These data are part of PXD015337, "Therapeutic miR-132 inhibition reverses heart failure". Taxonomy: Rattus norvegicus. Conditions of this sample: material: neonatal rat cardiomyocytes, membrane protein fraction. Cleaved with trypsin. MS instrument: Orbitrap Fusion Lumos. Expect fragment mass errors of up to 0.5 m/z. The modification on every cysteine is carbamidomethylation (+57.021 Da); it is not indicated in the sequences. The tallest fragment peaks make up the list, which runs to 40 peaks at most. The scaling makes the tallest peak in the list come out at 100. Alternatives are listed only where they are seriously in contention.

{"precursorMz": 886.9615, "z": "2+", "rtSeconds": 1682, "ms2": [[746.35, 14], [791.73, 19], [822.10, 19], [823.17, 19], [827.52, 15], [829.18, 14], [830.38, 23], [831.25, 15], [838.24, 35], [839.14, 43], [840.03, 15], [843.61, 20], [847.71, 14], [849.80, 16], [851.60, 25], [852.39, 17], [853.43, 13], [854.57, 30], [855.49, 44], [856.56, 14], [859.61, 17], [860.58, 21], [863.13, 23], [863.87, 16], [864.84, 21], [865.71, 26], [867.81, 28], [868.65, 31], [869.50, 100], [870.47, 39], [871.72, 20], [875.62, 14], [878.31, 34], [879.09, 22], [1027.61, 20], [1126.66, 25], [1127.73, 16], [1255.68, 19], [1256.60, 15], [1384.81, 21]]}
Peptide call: TAVSAQLRAEVEENQK
Match probability: 0.90
Formula: C73H125N23O28 | Calculated monoisotopic mass: 1771.9064 Da | Precursor mass error: +1.1 ppm | Bond coverage: 6 of 15 | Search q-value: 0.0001 | Observed mass: 1771.908 Da
Ions assigned: 878.31 prec-H2O++ | 1126.66 b11 | 1384.81 b13 | 1027.61 b10 | 1255.68 b12 | 1127.73 b11 isotope | 827.52 b8 | 1256.60 b12 isotope | 746.35 y6 | 875.62 y7